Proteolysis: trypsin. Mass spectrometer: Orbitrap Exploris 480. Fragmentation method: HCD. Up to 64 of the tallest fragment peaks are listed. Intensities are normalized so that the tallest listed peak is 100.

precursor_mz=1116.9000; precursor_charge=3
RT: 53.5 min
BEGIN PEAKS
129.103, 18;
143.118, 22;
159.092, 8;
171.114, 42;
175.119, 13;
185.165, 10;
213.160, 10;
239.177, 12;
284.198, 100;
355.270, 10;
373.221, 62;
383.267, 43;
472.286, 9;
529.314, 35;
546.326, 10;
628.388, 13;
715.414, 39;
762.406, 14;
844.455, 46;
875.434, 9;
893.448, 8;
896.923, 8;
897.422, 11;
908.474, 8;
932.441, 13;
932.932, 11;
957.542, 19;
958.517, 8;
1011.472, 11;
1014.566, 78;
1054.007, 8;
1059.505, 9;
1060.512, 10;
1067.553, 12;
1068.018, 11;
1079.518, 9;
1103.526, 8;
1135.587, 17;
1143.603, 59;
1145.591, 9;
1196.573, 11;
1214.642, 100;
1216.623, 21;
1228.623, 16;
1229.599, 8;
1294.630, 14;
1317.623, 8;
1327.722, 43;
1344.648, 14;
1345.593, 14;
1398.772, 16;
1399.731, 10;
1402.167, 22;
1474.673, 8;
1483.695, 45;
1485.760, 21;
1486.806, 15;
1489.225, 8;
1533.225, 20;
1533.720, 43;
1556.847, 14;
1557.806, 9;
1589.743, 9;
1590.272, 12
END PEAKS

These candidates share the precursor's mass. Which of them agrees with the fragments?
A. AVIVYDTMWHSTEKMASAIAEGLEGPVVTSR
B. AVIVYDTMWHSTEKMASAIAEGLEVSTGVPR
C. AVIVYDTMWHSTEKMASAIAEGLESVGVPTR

Chosen: C (AVIVYDTMWHSTEKMASAIAEGLESVGVPTR).

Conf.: very high, 99%
Fragment ions: 175.12 [y1], 373.22 [y3], 472.29 [y4], 529.31 [y5], 628.39 [y6], 715.41 [y7], 844.46 [y8], 957.54 [y9], 1014.57 [y10], 1143.60 [y11], 1214.64 [y12], 1327.72 [y13], 1398.77 [y14], 1556.85 [y16], 908.47 [y18 2+], 1135.59 [y22 2+], 1228.62 [y23 2+], 1344.65 [y25 2+], 1402.17 [y26 2+], 1483.70 [y27 2+], 1533.23 [y28 2+], 171.11 [b2], 284.20 [b3], 383.27 [b4], 546.33 [b5], 762.41 [b7], 893.45 [b8], 1079.52 [b9], 1533.72 [b13], 896.92 [b15 2+], 932.44 [b16 2+], 1011.47 [b18 2+], 1068.02 [b19 2+], 1103.53 [b20 2+], 1196.57 [b22 2+], 1317.62 [b24 2+], 1474.67 [y27-H2O 2+], 875.43 [b8-H2O], 1059.51 [b19-NH3 2+], 143.12 [a2], 355.27 [a4], 185.17 [int(VI-CO)], 213.16 [int(VI)], 159.09 [imm(W)], 897.42 [b15 2+ isotope]